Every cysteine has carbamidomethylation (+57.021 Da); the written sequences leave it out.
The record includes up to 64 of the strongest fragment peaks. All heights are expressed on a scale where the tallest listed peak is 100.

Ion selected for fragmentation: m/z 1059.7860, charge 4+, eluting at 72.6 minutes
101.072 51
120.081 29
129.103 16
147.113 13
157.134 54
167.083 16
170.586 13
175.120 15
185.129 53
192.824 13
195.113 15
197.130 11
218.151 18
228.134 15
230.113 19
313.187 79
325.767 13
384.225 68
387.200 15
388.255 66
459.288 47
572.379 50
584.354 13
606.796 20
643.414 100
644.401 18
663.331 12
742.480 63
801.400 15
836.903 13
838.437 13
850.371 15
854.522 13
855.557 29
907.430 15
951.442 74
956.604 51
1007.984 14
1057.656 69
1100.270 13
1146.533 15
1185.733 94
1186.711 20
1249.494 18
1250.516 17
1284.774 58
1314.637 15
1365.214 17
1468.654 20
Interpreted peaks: 147.113 y1, 218.151 y2, 388.255 y4, 459.288 y5, 572.379 y6, 643.414 y7, 742.480 y8, 855.557 y9, 956.604 y10, 1057.656 y11, 1185.733 y12, 1284.774 y13, 185.129 b2, 313.187 b3, 384.225 b4, 606.796 b11 2+, 663.331 b12 2+, 801.400 b14 2+, 836.903 b15 2+, 951.442 b17 2+, 1007.984 b18 2+, 129.103 y1-H2O, 584.354 y12-H2O 2+, 157.134 a2, 228.134 internal QV, 230.113 internal TQ, 101.072 Imm-Q, 120.081 Imm-F
Suggested sequence: AIQAYGMKPHDIFEANDLFENGNM(+15.99)TQVQTTLVALAGLAK 99%
Modified residues: oxidation on M24
Elemental formula: C187H295N49O59S2
Mass error: +2.8 ppm
Backbone bonds with an ion: 21 of 38
Taxon: Homo sapiens
Order not shown by the fragments: A1-I2, Y5-D11, F13-E14, N16-D17, F19-Q26, G36-L37

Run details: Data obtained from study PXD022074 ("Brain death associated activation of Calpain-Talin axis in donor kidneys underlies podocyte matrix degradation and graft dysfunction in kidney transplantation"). Species: Homo sapiens. Sample details: run type: fraction series; material: kidney cortex biopsy, pooled; fraction: gel slice 16. The peptides result from digestion with trypsin. The peptides were measured on Q Exactive HF.